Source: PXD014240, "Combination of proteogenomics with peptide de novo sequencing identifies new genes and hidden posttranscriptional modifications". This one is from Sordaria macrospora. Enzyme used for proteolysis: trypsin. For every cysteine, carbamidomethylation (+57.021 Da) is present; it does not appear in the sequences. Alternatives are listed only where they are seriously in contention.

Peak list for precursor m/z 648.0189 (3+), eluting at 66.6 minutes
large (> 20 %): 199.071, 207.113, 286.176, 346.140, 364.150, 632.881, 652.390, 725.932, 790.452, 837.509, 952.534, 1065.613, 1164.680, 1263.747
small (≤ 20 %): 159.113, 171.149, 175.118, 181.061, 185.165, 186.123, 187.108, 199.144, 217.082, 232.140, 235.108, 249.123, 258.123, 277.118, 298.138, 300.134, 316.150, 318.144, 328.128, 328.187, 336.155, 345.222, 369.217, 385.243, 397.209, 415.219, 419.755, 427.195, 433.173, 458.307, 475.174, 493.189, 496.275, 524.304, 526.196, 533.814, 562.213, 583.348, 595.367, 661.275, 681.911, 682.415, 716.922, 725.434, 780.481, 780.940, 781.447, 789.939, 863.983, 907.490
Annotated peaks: 175.118 y1 | 232.140 y2 | 345.222 y3 | 458.307 y4 | 595.367 y5 | 652.390 y6 | 780.481 y7 | 837.509 y8 | 952.534 y9 | 1065.613 y10 | 1164.680 y11 | 1263.747 y12 | 681.911 y13(2+) | 725.434 y14(2+) | 789.939 y15(2+) | 217.082 b2 | 364.150 b3 | 493.189 b4 | 524.304 y10-H2O(2+) | 716.922 y14-NH3(2+) | 780.940 y15-H2O(2+) | 199.071 b2-H2O | 346.140 b3-H2O | 475.174 b4-H2O | 562.213 b5-H2O | 661.275 b6-H2O | 336.155 a3 | 159.113 int SV-CO | 171.149 int VV-CO | 186.123 int GK | 187.108 int SV | 199.144 int VV | 207.113 int SF-CO | 235.108 int SF | 249.123 int FE-CO | 277.118 int FE | 286.176 int SVV | 298.138 int ESV-H2O | 316.150 int ESV | 328.187 int VID | 385.243 int SVVV | 415.219 int ESVV
Proposed peptide: (+42.01)-SSFESVVVIDGKGHLLGR
Estimated confidence: 0.99
PTMs: acetylation on the N-terminus
Elemental formula: C86H140N24O27
Precursor error: +1.5 ppm
Intensity explained: 79%
Cleavages seen: 16 of 17
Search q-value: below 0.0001
Source protein: 60S ribosomal protein L16 (SMACR_03924, A0A8S9A469)
Protein positions: 2-19
Protein's organism: Sordaria macrospora